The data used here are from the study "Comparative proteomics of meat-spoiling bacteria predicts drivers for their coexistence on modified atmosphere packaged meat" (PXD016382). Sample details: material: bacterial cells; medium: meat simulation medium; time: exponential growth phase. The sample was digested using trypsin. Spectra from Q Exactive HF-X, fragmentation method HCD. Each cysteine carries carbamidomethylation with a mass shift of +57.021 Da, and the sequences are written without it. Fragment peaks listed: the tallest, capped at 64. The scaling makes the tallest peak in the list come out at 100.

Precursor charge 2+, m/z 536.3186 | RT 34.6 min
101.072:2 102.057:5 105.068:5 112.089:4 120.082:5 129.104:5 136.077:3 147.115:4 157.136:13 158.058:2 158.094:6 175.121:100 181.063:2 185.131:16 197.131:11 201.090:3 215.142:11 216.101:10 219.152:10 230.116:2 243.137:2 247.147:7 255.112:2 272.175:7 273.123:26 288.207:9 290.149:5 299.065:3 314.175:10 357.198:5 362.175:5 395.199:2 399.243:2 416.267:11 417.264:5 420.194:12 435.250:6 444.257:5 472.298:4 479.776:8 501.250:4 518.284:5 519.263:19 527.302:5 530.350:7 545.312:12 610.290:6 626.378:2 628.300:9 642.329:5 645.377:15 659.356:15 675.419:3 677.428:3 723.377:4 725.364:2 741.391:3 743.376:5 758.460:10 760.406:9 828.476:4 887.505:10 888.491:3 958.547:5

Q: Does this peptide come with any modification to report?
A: No modifications to list.

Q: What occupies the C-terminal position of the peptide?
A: Residue: lysine (K).

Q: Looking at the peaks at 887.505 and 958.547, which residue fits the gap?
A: The gap is 71.042, which matches alanine (A), residue mass 71.037.

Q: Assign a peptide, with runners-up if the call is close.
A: LAEIDINRK
Estimated probability: 99%

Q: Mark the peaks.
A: Imm-E (102.057) | Imm-R-NH3 (112.089) | y1-H2O (129.104) | y1 (147.115) | a2 (157.136) | b2 (185.131) | b3 (314.175) | y3 (417.264) | y7-H2O^2 (435.250) | y7^2 (444.257) | y8^2 (479.776) | y4 (530.350) | y5 (645.377) | y6 (758.460) | y7 (887.505) | y8 (958.547)

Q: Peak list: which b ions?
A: b2 and b3.

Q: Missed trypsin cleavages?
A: The count is 1, after R8.

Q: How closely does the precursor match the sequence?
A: The m/z should be 536.3115 in theory, so the error is +13.3 ppm.